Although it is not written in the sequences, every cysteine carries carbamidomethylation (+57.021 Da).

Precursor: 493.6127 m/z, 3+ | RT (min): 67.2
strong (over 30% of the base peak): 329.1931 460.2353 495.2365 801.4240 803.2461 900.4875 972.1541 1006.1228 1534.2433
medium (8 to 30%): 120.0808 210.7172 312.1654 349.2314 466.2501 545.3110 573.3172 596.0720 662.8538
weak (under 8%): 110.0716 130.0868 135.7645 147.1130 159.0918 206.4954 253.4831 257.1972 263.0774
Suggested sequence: [+27.9949]-RQFIIDVLHPGR (likely, 65%)
Precursor neutral mass: 1477.816 Da
Fragment matches: 801.4240: b6, 900.4875: b7, 329.1931: y3, 460.2353: b3, 466.2501: y4, 573.3172: b4, 120.0808: imm. F, 312.1654: y3-NH3, 110.0716: imm. H

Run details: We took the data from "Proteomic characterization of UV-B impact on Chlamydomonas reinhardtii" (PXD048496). The sample comes from Chlamydomonas reinhardtii. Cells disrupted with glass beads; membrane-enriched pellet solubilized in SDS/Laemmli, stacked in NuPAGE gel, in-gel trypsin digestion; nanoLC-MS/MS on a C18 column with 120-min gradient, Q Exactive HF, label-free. Sample conditions: material: cells, membrane-enriched pellet; treatment: UV-B; time: 16 h; medium: High Salt Medium. Enzyme used for proteolysis: trypsin. The instrument in this experiment was Q Exactive HF.